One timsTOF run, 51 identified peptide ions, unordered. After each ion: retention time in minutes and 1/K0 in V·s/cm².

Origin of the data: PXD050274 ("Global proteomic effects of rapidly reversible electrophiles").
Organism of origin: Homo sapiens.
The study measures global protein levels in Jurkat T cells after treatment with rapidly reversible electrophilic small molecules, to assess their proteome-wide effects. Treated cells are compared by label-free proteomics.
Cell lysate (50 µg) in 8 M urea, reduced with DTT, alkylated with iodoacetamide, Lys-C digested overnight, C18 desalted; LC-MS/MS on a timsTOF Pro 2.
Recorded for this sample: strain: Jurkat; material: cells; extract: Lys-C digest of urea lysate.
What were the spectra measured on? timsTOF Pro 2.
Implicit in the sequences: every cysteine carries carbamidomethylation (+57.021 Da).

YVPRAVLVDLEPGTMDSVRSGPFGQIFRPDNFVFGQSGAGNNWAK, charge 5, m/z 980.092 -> 1/K0 1.110, RT 47.1 min
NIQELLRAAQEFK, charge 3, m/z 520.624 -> 1/K0 0.808, RT 41.3 min
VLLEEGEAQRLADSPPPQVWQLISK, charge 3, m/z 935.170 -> 1/K0 0.982, RT 43.8 min
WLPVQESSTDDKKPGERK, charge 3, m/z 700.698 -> 1/K0 0.873, RT 21.0 min
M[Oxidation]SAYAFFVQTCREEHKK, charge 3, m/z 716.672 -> 1/K0 0.912, RT 27.0 min
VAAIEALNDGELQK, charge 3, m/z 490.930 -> 1/K0 0.742, RT 31.6 min
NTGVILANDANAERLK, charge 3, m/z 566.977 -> 1/K0 0.833, RT 26.6 min
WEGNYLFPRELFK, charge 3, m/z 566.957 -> 1/K0 0.841, RT 41.7 min
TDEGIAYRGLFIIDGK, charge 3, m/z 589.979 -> 1/K0 0.825, RT 39.4 min
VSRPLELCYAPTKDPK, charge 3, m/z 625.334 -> 1/K0 0.892, RT 25.2 min
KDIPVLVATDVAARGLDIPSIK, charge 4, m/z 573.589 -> 1/K0 0.848, RT 41.7 min
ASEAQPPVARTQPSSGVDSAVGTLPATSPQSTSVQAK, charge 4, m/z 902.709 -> 1/K0 1.022, RT 28.8 min
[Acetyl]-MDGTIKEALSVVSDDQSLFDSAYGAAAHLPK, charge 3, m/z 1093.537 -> 1/K0 1.131, RT 55.2 min
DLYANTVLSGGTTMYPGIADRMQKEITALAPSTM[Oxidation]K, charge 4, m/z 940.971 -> 1/K0 1.054, RT 45.4 min
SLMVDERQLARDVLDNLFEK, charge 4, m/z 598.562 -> 1/K0 0.793, RT 48.4 min
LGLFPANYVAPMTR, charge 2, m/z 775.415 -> 1/K0 1.016, RT 42.1 min
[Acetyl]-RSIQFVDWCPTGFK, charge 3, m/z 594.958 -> 1/K0 0.804, RT 42.6 min
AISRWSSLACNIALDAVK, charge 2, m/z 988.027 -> 1/K0 1.150, RT 39.6 min
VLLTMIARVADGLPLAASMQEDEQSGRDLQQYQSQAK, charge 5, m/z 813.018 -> 1/K0 0.993, RT 46.9 min
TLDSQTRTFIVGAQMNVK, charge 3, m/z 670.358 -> 1/K0 0.934, RT 32.9 min
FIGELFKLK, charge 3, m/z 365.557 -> 1/K0 0.741, RT 37.5 min
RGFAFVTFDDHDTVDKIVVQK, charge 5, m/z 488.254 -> 1/K0 0.792, RT 35.7 min
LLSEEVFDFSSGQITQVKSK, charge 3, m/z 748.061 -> 1/K0 0.929, RT 38.9 min
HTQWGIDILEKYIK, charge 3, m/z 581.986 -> 1/K0 0.843, RT 41.5 min
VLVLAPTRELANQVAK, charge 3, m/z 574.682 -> 1/K0 0.854, RT 32.7 min
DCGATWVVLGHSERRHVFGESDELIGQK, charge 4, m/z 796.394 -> 1/K0 0.901, RT 32.6 min
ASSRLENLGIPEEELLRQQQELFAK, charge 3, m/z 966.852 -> 1/K0 1.090, RT 40.2 min
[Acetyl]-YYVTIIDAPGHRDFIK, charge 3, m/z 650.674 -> 1/K0 0.861, RT 39.8 min
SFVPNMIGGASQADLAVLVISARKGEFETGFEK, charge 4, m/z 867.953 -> 1/K0 1.002, RT 47.3 min
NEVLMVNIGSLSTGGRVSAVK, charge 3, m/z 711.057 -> 1/K0 0.968, RT 37.2 min
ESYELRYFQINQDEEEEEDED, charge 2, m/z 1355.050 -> 1/K0 1.244, RT 36.9 min
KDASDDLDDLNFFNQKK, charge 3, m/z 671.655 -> 1/K0 0.905, RT 34.4 min
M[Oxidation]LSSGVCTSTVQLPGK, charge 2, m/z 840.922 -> 1/K0 1.032, RT 28.7 min
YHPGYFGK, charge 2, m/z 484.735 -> 1/K0 0.790, RT 21.3 min
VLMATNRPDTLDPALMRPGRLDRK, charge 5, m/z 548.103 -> 1/K0 0.864, RT 29.2 min
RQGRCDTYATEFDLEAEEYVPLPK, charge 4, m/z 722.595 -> 1/K0 0.916, RT 38.8 min
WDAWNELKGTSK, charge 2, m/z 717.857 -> 1/K0 0.973, RT 31.5 min
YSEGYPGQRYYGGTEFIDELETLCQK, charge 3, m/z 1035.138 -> 1/K0 1.015, RT 43.6 min
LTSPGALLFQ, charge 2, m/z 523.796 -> 1/K0 0.817, RT 44.2 min
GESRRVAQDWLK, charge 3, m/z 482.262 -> 1/K0 0.720, RT 22.8 min
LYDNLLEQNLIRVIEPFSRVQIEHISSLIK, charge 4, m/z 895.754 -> 1/K0 1.040, RT 53.6 min
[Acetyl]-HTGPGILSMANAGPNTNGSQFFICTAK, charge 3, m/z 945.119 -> 1/K0 1.006, RT 41.9 min
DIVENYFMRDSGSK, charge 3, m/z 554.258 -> 1/K0 0.775, RT 33.8 min
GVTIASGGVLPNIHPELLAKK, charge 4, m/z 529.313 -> 1/K0 0.800, RT 35.9 min
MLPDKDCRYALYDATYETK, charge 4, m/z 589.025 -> 1/K0 0.808, RT 28.9 min
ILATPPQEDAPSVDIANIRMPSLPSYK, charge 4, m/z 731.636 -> 1/K0 0.933, RT 42.1 min
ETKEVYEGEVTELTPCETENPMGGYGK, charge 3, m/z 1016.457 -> 1/K0 0.992, RT 33.1 min
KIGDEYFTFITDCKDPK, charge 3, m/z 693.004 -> 1/K0 0.948, RT 34.9 min
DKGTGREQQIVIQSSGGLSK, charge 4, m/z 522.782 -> 1/K0 0.782, RT 23.4 min
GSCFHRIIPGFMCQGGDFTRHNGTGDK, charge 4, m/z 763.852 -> 1/K0 0.933, RT 24.8 min
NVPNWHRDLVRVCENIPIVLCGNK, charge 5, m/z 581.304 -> 1/K0 0.828, RT 37.0 min